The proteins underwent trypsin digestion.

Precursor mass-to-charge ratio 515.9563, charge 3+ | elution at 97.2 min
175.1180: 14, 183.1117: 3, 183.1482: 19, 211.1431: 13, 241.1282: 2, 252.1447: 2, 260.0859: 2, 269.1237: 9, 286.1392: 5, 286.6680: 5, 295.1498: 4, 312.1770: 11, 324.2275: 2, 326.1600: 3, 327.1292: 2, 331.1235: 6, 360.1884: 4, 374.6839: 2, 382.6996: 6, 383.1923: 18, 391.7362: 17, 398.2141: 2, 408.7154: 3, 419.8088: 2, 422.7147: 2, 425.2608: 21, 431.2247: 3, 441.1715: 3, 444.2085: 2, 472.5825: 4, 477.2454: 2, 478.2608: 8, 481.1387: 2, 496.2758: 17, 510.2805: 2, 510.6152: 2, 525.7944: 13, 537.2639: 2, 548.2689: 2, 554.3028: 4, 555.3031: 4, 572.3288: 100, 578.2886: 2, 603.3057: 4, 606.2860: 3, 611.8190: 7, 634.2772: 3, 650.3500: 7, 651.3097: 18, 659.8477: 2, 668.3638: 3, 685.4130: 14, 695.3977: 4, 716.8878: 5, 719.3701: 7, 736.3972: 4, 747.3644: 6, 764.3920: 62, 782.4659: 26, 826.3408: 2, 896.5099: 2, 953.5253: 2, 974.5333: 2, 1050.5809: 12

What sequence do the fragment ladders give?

Taking the precursor at m/z 515.9563 with its charge of 3+, we get a neutral mass of 1544.847 Da.

y ladder from the C-terminus, baseline water + proton = 19.018:
y1 175.1180: +156.1002 = R
y2 312.1770: +137.0590 = H
y3 425.2608: +113.0838 = L/I
y4 572.3288: +147.0680 = F
y5 685.4130: +113.0842 = L/I
y6 782.4659: +97.0529 = P
y7 896.5099: +114.0440 = N
y8 953.5253: +57.0154 = G
y9 1050.5809: +97.0556 = P
From the last y ion up to MH+: 495.27 = unidentified residues

From a start of one proton (1.007), the b ions read from the N-terminal end:
b2 211.1431: +210.1358 = a gap that fits L/I + P (order open)
b3 324.2275: +113.0844 = L/I
b4 496.2758: +172.0483 = D(+57.02)
b6 650.3500: +154.0742 = a gap that fits G + P (order open)
b7 764.3920: +114.0420 = N
b9 974.5333: +210.1413 = a gap that fits L/I + P (order open)

Partial sequence: <gap 210.1358>LD[+57.0215]PGNPLFLHR. L stands for leucine or isoleucine, which have the same mass.

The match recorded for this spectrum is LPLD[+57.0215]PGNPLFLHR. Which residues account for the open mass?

Gap 210.1358 -> LP (210.137)
The whole peptide comes to 1544.846 Da, against 1544.847 measured.

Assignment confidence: probable, 90%
Interpreted peaks: 175.1180 = y1, 183.1482 = a2, 211.1431 = b2, 269.1237 = internal PGN, 286.1392 = internal LD[+57.0215], 286.6680 = y4^2, 295.1498 = y2-NH3, 312.1770 = y2, 324.2275 = b3, 327.1292 = internal D[+57.0215]PG, 383.1923 = internal PLD[+57.0215], 391.7362 = y6^2, 425.2608 = y3, 441.1715 = internal D[+57.0215]PGN, 478.2608 = b4-H2O, 496.2758 = b4, 510.2805 = p-NH3^3, 510.6152 = p-NH3^3+i, 525.7944 = y9^2, 537.2639 = internal PLD[+57.0215]PG, 555.3031 = y4-NH3, 572.3288 = y4, 603.3057 = y10-NH3^2, 611.8190 = y10^2, 650.3500 = b6, 651.3097 = internal PLD[+57.0215]PGN, 659.8477 = y11-NH3^2, 668.3638 = y11^2, 685.4130 = y5, 716.8878 = y12^2, 736.3972 = a7, 747.3644 = b7-NH3, 764.3920 = b7, 782.4659 = y6, 896.5099 = y7, 953.5253 = y8, 974.5333 = b9, 1050.5809 = y9